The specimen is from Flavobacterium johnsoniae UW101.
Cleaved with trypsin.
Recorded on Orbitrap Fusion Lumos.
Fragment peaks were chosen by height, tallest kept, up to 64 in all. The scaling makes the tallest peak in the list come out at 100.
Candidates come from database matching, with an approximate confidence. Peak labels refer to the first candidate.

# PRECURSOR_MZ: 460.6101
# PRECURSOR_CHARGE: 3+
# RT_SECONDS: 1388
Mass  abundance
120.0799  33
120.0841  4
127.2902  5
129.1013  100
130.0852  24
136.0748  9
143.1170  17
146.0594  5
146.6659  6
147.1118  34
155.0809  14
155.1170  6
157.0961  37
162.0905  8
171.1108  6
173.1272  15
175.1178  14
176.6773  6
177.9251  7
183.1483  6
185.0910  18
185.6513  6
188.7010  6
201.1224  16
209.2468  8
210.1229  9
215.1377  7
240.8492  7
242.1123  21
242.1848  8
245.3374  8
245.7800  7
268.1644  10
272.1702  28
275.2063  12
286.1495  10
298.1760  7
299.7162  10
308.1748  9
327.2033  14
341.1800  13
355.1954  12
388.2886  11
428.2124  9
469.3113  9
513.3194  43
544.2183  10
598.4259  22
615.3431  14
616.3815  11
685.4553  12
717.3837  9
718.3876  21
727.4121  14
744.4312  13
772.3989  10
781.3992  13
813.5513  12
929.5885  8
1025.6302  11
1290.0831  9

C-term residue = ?
Lysine, i.e. K.

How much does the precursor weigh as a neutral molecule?
1378.808 Da, obtained as 3 × (m/z − 1.00728).

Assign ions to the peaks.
[(147.11, "y1 +K"), (275.21, "y2 +K"), (388.29, "y3 +I"), (598.43, "y5 +PI"), (299.72, "y5++"), (685.46, "y6 +S"), (813.55, "y7 +K"), (1025.63, "y9 +PD"), (513.32, "y9++"), (185.09, "b2 +SP"), (242.11, "b3 +G"), (355.20, "b4 +I"), (129.10, "y1-H2O"), (130.09, "y1-NH3"), (157.10, "a2"), (327.20, "a4"), (268.16, "internal PGI"), (298.18, "internal SPI"), (341.18, "internal PDK"), (428.21, "internal PDKS")]

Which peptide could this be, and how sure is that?
SPGIPDKSPIIKK [0.99]